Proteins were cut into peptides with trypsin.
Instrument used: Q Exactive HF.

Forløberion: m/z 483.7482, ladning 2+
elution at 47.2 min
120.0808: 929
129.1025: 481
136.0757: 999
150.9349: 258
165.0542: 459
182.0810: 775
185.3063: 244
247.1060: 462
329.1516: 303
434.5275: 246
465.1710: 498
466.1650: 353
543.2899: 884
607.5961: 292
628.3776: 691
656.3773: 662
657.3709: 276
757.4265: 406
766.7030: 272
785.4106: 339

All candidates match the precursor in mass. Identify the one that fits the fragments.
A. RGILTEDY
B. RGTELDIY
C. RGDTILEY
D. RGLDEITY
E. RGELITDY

Option C, RGDTILEY. How many b and y ions does each candidate match? 2 for A, 2 for B, 5 for C, 2 for D and 2 for E.

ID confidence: almost certain, 98%
Matched peaks:
y(1) +Y 182.0810
b(3) +RGD 329.1516
b(5) +TI 543.2899
b(6) +L 656.3773
b(7) +E 785.4106
a(6) 628.3776
imm(Y) 136.0757